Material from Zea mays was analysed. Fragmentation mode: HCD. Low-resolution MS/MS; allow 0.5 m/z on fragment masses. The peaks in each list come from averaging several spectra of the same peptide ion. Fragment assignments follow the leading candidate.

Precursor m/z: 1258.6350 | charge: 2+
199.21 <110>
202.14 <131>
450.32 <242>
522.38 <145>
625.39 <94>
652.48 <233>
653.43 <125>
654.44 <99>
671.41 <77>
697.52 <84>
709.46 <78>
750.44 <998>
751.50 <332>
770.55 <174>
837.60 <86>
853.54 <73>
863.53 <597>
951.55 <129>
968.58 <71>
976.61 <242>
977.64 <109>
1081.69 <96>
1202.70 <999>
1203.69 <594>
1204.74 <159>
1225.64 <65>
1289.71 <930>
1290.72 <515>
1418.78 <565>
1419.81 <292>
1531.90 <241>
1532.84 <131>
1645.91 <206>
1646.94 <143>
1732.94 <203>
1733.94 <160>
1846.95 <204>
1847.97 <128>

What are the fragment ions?
  450.32 y4
  750.44 y6 +WN
  863.53 y7 +I
  976.61 y8 +I
  1202.70 y10 +PE
  1289.71 y11 +S
  1418.78 y12 +E
  1531.90 y13 +L
  1645.91 y14 +N
  1732.94 y15 +S
  1846.95 y16 +N
  652.48 b6-H2O
  853.54 b8-H2O
  968.58 b9-NH3
  1081.69 b10-NH3
  751.50 y6 isotope
  977.64 y8 isotope
  1203.69 y10 isotope
  1290.72 y11 isotope
  1419.81 y12 isotope
  1532.84 y13 isotope
  1646.94 y14 isotope
  1733.94 y15 isotope
  1847.97 y16 isotope

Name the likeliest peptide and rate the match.
ELLSNLNSNLESPEIIWNSSTR
Confidence in the match: 0.99
Runners-up: nothing close

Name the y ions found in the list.
y4, y6, y7, y8, y10, y11, y12, y13, y14, y15 and y16.

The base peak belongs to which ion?
m/z 1202.70 corresponds to y10, i.e. the last 10 residues (PEIIWNSSTR), charge 1+.